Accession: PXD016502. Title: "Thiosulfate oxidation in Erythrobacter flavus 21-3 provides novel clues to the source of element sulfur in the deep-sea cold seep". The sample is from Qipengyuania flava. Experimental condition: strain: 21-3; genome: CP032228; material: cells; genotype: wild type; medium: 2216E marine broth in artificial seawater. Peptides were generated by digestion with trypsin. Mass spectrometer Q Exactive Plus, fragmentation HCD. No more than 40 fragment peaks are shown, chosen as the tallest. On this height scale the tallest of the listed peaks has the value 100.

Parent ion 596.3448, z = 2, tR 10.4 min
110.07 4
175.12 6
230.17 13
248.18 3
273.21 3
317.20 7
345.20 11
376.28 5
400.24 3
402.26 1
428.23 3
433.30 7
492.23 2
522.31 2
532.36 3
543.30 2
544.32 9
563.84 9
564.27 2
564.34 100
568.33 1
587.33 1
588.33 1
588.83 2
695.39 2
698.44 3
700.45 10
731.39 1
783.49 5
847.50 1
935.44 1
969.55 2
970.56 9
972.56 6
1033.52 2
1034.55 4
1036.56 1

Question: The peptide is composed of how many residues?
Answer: 7 residues long.

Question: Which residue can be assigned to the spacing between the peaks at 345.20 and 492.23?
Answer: With a residue mass of 147.04, methionine (M) with oxidation matches the gap of 147.03.

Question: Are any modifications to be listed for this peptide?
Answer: Yes, report a TMT 6/10/11-plex tag on the N-terminus, oxidation on M2 and a TMT 6/10/11-plex tag on K7.

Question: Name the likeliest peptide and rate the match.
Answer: (+229.16)-DM(+15.99)PAVGK(+229.16) [0.99]

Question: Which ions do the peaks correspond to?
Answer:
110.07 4 ?
175.12 6 ?
230.17 13 cleaved tag
248.18 3 ?
273.21 3 ?
317.20 7 a1
345.20 11 b1
376.28 5 y1
400.24 3 ?
402.26 1 ?
428.23 3 b2-CH4SO
433.30 7 y2
492.23 2 b2
522.31 2 ?
532.36 3 y3
543.30 2 ?
544.32 9 ?
563.84 9 ?
564.27 2 ?
564.34 100 prec-CH4SO^2
568.33 1 ?
587.33 1 prec-H2O^2
588.33 1 ?
588.83 2 ?
695.39 2 b5-CH4SO
698.44 3 ?
700.45 10 y5
731.39 1 ?
783.49 5 y6-CH4SO
847.50 1 ?
935.44 1 ?
969.55 2 ?
970.56 9 ?
972.56 6 ?
1033.52 2 ?
1034.55 4 ?
1036.56 1 ?

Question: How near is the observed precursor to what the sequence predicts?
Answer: The calculated m/z equals 596.3440; accordingly, the error equals +1.3 ppm.

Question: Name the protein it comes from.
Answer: Polysaccharide export protein (D0Y83_11625, A0A222EUP5), residues 84 to 90.